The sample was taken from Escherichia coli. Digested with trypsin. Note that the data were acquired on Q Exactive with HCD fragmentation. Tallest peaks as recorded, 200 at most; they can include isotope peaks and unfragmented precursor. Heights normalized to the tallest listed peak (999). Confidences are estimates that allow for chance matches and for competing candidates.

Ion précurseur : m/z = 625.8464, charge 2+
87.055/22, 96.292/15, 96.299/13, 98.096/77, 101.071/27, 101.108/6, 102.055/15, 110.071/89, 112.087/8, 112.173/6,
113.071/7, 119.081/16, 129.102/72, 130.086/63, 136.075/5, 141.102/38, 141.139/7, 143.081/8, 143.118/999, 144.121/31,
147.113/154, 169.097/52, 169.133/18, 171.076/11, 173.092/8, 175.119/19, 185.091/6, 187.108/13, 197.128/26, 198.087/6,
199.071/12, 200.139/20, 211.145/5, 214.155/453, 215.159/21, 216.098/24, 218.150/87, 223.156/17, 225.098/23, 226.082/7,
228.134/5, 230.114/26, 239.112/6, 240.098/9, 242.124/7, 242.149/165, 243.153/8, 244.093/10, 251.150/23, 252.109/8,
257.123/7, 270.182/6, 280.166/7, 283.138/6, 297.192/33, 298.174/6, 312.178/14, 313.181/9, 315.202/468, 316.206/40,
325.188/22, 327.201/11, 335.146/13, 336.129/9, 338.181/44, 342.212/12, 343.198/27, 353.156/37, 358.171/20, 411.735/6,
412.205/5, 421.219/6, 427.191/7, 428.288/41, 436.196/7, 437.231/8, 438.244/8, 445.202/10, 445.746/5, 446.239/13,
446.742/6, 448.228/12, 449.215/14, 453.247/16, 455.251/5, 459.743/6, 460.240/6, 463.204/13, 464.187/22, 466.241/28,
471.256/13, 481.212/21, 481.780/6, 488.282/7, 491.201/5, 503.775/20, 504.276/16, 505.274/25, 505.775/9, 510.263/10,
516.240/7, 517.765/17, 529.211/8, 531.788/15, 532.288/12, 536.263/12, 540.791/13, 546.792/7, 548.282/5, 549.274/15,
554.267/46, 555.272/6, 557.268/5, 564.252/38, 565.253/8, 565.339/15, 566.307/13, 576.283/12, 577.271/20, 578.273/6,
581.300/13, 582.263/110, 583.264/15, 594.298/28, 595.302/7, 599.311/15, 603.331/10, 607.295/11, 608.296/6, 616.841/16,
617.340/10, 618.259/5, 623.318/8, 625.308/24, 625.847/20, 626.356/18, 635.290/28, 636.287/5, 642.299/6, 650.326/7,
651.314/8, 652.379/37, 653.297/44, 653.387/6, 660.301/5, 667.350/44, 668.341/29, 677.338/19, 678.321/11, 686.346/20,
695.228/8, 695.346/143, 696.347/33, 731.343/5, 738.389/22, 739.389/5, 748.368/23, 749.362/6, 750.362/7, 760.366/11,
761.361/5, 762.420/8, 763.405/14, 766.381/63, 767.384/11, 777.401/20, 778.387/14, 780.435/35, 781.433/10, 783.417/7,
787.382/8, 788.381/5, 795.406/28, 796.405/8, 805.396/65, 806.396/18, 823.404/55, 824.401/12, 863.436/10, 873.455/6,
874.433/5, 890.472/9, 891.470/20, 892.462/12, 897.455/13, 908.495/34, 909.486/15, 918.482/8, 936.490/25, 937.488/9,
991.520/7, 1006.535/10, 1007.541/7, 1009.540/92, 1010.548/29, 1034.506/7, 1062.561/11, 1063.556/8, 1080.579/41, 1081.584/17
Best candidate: [Carbamidomethyl]-LATQQSHIPAK (fairly confident, 90%)
Modifications: carbamidomethylation on the N-terminus
Chemical formula: C54H91N17O17
Mass error: +0.3 ppm
Explained intensity: 70%
Backbone bonds with an ion: 10 of 10
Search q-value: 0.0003
From protein: Integration host factor subunit beta (ihfB, P0A6Y3)
Organism: Escherichia coli
Precursor neutral mass: 1249.678 Da
Order not fixed by the main ion series: none
Assignments: 147.113 y1 +K; 218.150 y2 +A; 315.202 y3 +P; 428.288 y4 +I; 565.339 y5 +H; 652.379 y6 +S; 780.435 y7 +Q; 908.495 y8 +Q; 1009.540 y9 +T; 505.274 y9++; 1080.579 y10 +A; 540.791 y10++; 242.149 b2 +[Carbamidomethyl]-LA; 343.198 b3 +T; 471.256 b4 +Q; 599.311 b5 +Q; 686.346 b6 +S; 823.404 b7 +H; 412.205 b7++; 936.490 b8 +I; 129.102 y1-H2O; 130.086 y1-NH3; 200.139 y2-H2O; 297.192 y3-H2O; 298.174 y3-NH3; 762.420 y7-H2O; 763.405 y7-NH3; 891.470 y8-NH3; 445.746 y8-H2O++; 446.239 y8-NH3++; 1062.561 y10-H2O; 531.788 y10-H2O++; 325.188 b3-H2O; 453.247 b4-H2O; 581.300 b5-H2O; 668.341 b6-H2O; 805.396 b7-H2O; 918.482 b8-H2O; 459.743 b8-H2O++; 143.118 a1; 214.155 a2; 795.406 a7; 616.841 prec-H2O++; 625.847 prec++; 141.102 internal PA-CO; 169.097 internal PA; 173.092 internal AT; 198.087 internal QS-H2O; 211.145 internal IP; 216.098 internal QS; 223.156 internal HI-CO; 225.098 internal SH; 230.114 internal TQ; 251.150 internal HI; 257.123 internal QQ; 335.146 internal QSH-H2O; 338.181 internal SHI; 353.156 internal QSH; 358.171 internal TQQ; 445.202 internal TQQS; 466.241 internal QSHI; 481.212 internal QQSH; 101.071 immonium Q; 101.108 immonium K; 110.071 immonium H; 144.121 a1 M+1; 215.159 a2 M+1; 243.153 b2 M+1; 316.206 y3 M+1; 446.742 y8-NH3++ M+1; 505.775 y9++ M+1; 532.288 y10-H2O++ M+1; 617.340 prec-H2O++ M+1; 653.387 y6 M+1; 781.433 y7 M+1; 796.405 a7 M+1; 806.396 b7-H2O M+1; 824.401 b7 M+1; 937.488 b8 M+1; 1010.548 y9 M+1; 1063.556 y10-H2O M+1; 1081.584 y10 M+1